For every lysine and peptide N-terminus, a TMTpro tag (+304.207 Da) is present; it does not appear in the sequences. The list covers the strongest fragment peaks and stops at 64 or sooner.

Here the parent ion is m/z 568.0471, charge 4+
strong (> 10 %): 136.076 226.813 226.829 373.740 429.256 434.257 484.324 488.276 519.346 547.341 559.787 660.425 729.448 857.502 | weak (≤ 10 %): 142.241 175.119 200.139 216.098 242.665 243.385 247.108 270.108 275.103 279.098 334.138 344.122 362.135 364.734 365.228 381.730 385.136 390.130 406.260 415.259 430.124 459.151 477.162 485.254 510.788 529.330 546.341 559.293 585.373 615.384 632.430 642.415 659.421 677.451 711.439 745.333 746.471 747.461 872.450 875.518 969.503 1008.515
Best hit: ELLSQYDFPGDDTPIVR
Estimated probability: 99%
Neutral mass: 2268.159 Da
Fragment annotation:
m/z 136.08: Imm-Y
m/z 175.12: y1
m/z 216.10: SQ internal
m/z 242.67: y4^2
m/z 270.11: PGD internal
m/z 279.10: YD internal
m/z 385.14: PGDD internal
m/z 406.26: a1
m/z 434.26: b1
m/z 484.32: y4
m/z 485.25: y9^2
m/z 519.35: a2
m/z 529.33: b2-18
m/z 547.34: b2
m/z 585.37: y5
m/z 632.43: a3
m/z 642.42: b3-18
m/z 660.43: b3
m/z 729.45: b4-18
m/z 747.46: b4
m/z 857.50: b5-18
m/z 872.45: y8
m/z 875.52: b5
m/z 969.50: y9

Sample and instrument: The digest was prepared with trypsin. Data acquired on Orbitrap Fusion Lumos.